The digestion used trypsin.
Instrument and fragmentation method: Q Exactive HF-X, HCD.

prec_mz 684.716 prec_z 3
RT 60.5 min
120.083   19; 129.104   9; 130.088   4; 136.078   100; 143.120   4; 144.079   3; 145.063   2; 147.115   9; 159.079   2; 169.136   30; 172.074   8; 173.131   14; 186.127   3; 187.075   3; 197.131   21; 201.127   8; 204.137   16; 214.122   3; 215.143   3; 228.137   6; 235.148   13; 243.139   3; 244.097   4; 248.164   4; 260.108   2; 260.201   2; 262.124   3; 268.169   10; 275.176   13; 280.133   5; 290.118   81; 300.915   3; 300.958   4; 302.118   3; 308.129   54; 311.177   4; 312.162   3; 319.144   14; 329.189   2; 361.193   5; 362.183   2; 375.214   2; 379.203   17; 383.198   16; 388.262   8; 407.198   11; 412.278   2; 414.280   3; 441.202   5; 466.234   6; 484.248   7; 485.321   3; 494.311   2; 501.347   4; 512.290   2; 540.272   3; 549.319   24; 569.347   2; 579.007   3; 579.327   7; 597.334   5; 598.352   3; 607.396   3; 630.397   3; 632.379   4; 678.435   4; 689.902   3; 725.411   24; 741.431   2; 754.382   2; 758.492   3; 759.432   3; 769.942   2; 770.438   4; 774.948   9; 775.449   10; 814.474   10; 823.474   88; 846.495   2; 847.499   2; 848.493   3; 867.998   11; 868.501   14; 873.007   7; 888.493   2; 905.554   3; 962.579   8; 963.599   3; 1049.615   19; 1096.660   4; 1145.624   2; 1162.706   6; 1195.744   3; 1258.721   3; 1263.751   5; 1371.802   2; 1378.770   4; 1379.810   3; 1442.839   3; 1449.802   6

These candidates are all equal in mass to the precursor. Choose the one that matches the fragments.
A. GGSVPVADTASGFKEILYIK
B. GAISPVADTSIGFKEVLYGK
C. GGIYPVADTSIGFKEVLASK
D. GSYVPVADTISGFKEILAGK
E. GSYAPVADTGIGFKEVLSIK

Answer: D
How many b and y ions does each candidate match? 2 for A, 2 for B, 2 for C, 20 for D and 6 for E.

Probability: 99%
Marked peaks:
| m/z | ion |
|---|---|
| 120.083 | immonium F |
| 129.104 | y1-H2O |
| 130.088 | y1-NH3 |
| 136.078 | immonium Y |
| 145.063 | b2 |
| 147.115 | y1 |
| 159.079 | internal AD-CO |
| 169.136 | internal VP-CO |
| 173.131 | internal IS-CO |
| 186.127 | y2-H2O |
| 187.075 | internal AD |
| 197.131 | internal VP |
| 201.127 | internal IS |
| 204.137 | y2 |
| 215.143 | internal TI |
| 243.139 | internal EI |
| 268.169 | internal PVA |
| 275.176 | y3 |
| 280.133 | a3 |
| 290.118 | b3-H2O |
| 308.129 | b3 |
| 379.203 | a4 |
| 383.198 | internal PVAD |
| 388.262 | y4 |
| 407.198 | b4 |
| 484.248 | internal PVADT |
| 501.347 | y5 |
| 597.334 | internal PVADTI |
| 630.397 | y6 |
| 632.379 | y12(2+) |
| 725.411 | y14(2+) |
| 758.492 | y7 |
| 774.948 | y15(2+) |
| 775.449 | y15(2+)+i |
| 814.474 | y16-H2O(2+) |
| 823.474 | y16(2+) |
| 873.007 | y17(2+) |
| 905.554 | y8 |
| 962.579 | y9 |
| 1049.615 | y10 |
| 1162.706 | y11 |
| 1263.751 | y12 |
| 1378.770 | y13 |